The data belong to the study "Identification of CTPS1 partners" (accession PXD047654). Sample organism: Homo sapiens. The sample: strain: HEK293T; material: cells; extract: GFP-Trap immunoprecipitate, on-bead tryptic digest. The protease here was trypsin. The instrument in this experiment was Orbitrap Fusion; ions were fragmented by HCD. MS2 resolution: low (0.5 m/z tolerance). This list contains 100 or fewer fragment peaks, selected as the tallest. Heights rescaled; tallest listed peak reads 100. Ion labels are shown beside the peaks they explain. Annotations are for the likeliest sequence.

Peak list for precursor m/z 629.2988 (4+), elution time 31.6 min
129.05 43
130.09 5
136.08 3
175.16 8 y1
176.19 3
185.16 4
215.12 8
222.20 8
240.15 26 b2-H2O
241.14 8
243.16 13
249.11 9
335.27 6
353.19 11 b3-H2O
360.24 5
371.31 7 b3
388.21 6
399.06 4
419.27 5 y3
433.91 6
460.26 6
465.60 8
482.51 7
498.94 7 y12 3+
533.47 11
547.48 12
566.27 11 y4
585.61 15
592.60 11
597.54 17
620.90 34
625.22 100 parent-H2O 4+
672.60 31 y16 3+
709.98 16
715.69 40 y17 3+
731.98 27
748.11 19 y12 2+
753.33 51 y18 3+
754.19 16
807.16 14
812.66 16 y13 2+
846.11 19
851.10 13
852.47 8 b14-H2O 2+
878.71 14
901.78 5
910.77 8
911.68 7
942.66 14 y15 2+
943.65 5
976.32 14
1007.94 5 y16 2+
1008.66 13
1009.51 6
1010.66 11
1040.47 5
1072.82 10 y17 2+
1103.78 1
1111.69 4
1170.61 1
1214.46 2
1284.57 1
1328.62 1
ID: EKLEMEMEAARHEHQVM(ox)LMR
Estimated confidence: probable
Alternative assignments: EKLEMEMEAARHEHQVMLM(ox)R [unlikely]
Calculated mass: 2513.1647 Da | Precursor error: +0.5 ppm | Intensity explained: 45% | Backbone bonds with an ion: 9 of 19 | Protein match: Non-POU domain-containing octamer-binding protein (NONO, Q15233) | Residues: 294-313